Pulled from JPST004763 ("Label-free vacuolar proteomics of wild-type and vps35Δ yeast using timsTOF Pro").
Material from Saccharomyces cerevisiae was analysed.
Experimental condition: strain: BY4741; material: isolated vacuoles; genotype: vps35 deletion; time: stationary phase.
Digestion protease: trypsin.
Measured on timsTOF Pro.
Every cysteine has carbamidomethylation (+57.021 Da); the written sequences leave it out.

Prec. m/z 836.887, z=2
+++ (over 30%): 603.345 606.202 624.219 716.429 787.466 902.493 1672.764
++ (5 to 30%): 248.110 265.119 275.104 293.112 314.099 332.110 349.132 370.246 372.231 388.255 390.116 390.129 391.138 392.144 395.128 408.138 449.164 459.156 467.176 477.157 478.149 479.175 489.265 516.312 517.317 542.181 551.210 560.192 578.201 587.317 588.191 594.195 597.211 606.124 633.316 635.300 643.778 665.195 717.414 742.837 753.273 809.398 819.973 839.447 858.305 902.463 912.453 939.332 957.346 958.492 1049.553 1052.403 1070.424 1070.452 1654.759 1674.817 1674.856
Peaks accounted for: 388.255 -> y3 +QLK | 516.312 -> y4 +Q | 603.345 -> y5 +S | 716.429 -> y6 +I | 787.466 -> y7 +A | 902.493 -> y8 +D | 1049.553 -> y9 +F | 633.316 -> y11++ +SE | 293.112 -> b2 +EY | 408.138 -> b3 +D | 624.219 -> b5 +SE | 957.346 -> b8 +FDA | 1070.424 -> b9 +I | 370.246 -> y3-H2O | 275.104 -> b2-H2O | 390.129 -> b3-H2O | 477.157 -> b4-H2O | 606.202 -> b5-H2O | 753.273 -> b6-H2O | 939.332 -> b8-H2O | 265.119 -> a2 | 1672.764 -> precursor | 314.099 -> internal DSE-H2O | 332.110 -> internal DSE | 392.144 -> internal EFD | 479.175 -> internal DSEF
Peptide call: EYDSEFDAISQQLK (confident)
Mods: none; Molecular formula: C73H109N17O28; Matched intensity: 67%; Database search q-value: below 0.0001; Taxon: Saccharomyces cerevisiae; Neutral mass: 1671.759 Da; Order taken from the database: E1-Y2, S4-E5, Q12-K14